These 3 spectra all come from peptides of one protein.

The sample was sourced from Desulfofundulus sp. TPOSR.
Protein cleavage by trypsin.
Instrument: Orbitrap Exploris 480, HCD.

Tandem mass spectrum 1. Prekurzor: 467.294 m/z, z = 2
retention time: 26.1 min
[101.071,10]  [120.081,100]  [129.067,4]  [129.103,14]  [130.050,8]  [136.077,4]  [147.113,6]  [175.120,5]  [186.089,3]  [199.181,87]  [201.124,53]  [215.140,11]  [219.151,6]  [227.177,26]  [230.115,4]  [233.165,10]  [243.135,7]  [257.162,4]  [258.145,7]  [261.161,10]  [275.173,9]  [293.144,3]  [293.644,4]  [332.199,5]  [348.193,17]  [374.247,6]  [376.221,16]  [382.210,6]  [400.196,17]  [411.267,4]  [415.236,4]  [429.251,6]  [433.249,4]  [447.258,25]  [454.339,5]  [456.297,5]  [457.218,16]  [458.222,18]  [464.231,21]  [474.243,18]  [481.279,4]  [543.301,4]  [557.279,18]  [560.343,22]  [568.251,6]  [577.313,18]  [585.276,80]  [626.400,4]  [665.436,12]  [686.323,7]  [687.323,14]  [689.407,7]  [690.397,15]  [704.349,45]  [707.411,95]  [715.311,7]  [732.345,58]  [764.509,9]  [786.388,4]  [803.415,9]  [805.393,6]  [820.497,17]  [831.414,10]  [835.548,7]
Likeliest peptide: IIFLATQK
Est. probability: 99%
Not ruled out: nothing close
Assignments:
101.071	immonium Q
120.081	immonium F
129.103	y1-H2O
147.113	y1
199.181	a2
227.177	b2
230.115	int TQ
233.165	int IF-CO
257.162	y2-H2O
258.145	y2-NH3
261.161	int IF
275.173	y2
332.199	int FLA
374.247	b3
376.221	y3
429.251	y4-H2O
433.249	int FLAT
447.258	y4
560.343	y5
689.407	y6-H2O
707.411	y6
820.497	y7

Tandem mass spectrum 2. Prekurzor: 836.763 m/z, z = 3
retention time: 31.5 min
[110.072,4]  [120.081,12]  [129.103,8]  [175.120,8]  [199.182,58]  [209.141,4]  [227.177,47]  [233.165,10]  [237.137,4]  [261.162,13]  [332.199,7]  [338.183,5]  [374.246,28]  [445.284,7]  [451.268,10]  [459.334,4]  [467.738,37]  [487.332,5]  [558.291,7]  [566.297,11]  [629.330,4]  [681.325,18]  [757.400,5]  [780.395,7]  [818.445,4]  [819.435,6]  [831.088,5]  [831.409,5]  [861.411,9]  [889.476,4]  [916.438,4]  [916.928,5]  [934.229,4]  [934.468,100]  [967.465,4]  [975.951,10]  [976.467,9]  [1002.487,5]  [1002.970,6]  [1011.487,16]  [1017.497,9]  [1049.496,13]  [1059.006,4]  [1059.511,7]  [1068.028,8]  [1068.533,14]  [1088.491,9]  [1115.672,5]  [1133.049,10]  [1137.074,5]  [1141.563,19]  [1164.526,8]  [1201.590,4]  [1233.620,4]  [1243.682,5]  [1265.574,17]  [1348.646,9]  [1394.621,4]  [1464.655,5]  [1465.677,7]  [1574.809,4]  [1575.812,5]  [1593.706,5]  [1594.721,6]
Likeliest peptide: IIFLATQKEAQTDDPGVDDIYR
Est. probability: 99%
Not ruled out: nothing close
Assignments:
120.081	immonium F
175.120	y1
199.182	a2
227.177	b2
233.165	int IF-CO
261.162	int IF
332.199	int FLA
338.183	y2
374.246	b3
445.284	int IFLA
451.268	y3
459.334	a4
467.738	y8^2
487.332	b4
566.297	y4
681.325	y5
780.395	y6
831.088	prec-NH3^3
861.411	y15^2
916.438	y16-H2O^2
916.928	y16-NH3^2
934.468	y8
975.951	y17^2
1002.487	y18-H2O^2
1002.970	y18-NH3^2
1011.487	y18^2
1049.496	y9
1059.006	y19-H2O^2
1059.511	y19-NH3^2
1068.028	y19^2
1068.533	y19^2 iso1
1133.049	y20-NH3^2
1141.563	y20^2
1164.526	y10
1265.574	y11
1464.655	y13
1574.809	b14
1575.812	b14 iso1
1593.706	y14
1594.721	y14 iso1

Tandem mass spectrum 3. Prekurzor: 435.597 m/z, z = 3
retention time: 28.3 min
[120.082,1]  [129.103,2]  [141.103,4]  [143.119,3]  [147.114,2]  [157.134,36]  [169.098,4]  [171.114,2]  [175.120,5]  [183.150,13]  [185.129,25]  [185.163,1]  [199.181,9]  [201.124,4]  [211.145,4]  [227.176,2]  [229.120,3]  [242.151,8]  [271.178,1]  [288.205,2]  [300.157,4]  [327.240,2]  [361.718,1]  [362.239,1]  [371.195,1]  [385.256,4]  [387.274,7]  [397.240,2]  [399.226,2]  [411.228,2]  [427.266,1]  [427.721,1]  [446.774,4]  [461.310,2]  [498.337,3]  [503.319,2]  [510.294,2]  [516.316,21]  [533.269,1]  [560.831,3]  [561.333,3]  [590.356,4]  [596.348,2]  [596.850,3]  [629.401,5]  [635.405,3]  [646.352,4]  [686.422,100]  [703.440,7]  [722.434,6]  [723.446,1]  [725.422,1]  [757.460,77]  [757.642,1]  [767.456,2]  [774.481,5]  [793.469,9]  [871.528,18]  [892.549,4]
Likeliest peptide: LADIVASHLPLR
Est. probability: 99%
Not ruled out: nothing close
Assignments:
157.134	a2
175.120	y1
185.129	b2
271.178	y2-NH3
288.205	y2
300.157	b3
361.718	y6^2
385.256	y3
397.240	y7^2
399.226	int ADIV
446.774	y8^2
498.337	y4
503.319	y9^2
560.831	y10^2
561.333	y10^2 iso1
596.348	y11^2
596.850	y11^2 iso1
635.405	y5
722.434	y6
793.469	y7
892.549	y8
Likely co-fragmented peptide: IAGLEVLR (2+, m/z 435.78): b3 242.151, y3 387.274, y4 516.316, y5 629.401, y6 686.422, y7 757.460

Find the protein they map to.
Lon protease (lon, A0A1M6FKV4, Desulfofundulus thermosubterraneus).

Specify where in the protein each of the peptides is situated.
IIFLATQK (46-53), IIFLATQKEAQTDDPGVDDIYR (46-67), LADIVASHLPLR (162-173).

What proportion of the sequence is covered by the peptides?
The covered part amounts to 34 of 811 residues (4%).